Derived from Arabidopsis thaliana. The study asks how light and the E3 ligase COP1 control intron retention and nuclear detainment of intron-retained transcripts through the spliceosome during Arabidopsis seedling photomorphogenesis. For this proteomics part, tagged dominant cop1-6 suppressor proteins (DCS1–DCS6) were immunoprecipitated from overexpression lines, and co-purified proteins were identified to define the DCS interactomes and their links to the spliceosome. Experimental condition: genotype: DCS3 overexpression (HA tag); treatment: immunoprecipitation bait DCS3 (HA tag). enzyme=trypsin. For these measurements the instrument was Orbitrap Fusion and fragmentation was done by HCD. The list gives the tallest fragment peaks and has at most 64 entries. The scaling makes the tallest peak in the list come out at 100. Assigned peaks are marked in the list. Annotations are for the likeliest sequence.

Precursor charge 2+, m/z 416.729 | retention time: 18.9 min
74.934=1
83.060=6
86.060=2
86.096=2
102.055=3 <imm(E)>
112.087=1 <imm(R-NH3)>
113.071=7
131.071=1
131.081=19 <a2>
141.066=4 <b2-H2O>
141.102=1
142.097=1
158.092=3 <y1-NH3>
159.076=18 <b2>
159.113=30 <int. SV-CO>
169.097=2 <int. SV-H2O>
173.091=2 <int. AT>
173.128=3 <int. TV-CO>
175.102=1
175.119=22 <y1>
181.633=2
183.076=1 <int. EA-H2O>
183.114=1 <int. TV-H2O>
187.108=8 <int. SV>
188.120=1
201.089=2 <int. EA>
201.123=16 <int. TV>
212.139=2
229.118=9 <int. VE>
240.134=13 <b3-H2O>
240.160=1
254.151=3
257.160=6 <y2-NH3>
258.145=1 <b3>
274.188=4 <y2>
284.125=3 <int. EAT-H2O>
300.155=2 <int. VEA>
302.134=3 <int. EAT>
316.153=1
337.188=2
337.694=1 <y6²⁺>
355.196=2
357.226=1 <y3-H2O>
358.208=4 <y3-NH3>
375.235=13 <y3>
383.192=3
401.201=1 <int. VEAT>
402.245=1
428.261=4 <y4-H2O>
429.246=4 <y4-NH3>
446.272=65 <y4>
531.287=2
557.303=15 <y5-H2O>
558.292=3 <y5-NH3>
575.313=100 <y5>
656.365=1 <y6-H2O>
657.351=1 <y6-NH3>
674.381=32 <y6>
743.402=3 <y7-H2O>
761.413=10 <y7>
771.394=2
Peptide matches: {"ASVEATVR": "99%"}
Molecular formula: C34H61N11O13
Intensity explained: 91%
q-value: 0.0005
Measured neutral mass: 831.443 Da
Order not fixed by the main ion series: none